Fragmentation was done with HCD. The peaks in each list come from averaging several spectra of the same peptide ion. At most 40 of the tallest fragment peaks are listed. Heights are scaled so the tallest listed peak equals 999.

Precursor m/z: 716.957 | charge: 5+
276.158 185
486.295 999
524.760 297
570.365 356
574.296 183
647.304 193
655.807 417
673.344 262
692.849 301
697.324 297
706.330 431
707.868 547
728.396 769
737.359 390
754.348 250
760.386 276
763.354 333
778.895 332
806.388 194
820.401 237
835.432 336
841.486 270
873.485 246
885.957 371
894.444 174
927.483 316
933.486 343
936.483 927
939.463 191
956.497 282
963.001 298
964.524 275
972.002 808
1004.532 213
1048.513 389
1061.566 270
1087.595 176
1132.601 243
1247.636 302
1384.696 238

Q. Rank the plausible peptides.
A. IENATHAPVDFDTNIATTITAHDAGYINQPLEK, confident, 99%

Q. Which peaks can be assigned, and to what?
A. 276.158 y2 | 486.295 y4 | 524.760 b10(2+) | 655.807 b12(2+) | 692.849 y12(2+) | 697.324 b13-18(2+) | 706.330 b13(2+) | 728.396 y6 | 737.359 b7 | 754.348 b14-18(2+) | 763.354 b14(2+) | 778.895 y14(2+) | 835.432 y15(2+) | 841.486 y7 | 885.957 y16(2+) | 927.483 y17-18(2+) | 933.486 b9 | 936.483 y17(2+) | 963.001 y18-18(2+) | 972.002 y18(2+) | 1004.532 y8 | 1048.513 b10 | 1061.566 y9 | 1132.601 y10 | 1247.636 y11 | 1384.696 y12